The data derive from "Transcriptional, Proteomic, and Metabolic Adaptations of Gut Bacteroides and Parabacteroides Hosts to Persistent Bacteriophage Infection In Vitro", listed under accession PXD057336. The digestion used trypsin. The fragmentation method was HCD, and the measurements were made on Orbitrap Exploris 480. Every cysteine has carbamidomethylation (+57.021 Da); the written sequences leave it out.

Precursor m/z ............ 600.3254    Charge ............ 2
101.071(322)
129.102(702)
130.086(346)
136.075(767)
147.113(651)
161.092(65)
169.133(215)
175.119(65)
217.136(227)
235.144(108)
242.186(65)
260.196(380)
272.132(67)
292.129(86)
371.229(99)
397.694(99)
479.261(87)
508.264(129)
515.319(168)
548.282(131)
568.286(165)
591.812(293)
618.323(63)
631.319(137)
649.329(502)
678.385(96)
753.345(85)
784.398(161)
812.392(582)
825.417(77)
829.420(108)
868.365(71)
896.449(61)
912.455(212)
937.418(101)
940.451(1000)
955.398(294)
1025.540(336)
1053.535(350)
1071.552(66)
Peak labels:
- 147.113: y1
- 260.196: y2
- 272.132: b2
- 548.282: b4
- 649.329: b5
- 812.392: b6
- 940.451: b7
- 1053.535: b8
- 129.102: y1-H2O
- 130.086: y1-NH3
- 242.186: y2-H2O
- 371.229: y3-NH3
- 631.319: b5-H2O
- 397.694: b6-H2O++
- 784.398: a6
- 912.455: a7
- 1025.540: a8
- 591.812: precursor-NH3++
- 292.129: internal YQ
- 101.071: imm(Q)
- 136.075: imm(Y)
Candidates:
#1 RDLYTYQLK (prob. 99%)
Modified residues: none; Mass error: +1.4 ppm; Bond coverage: 6 of 8; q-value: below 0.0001; Precursor neutral mass: 1198.636 Da; Order not shown by the fragments: R1-D2, L3-Y4
Further peaks fit a co-eluting peptide: STTDKAEATAM(ox)YPGITK (3+), giving y5 515.319, y6 678.385, y7 825.417, y8 896.449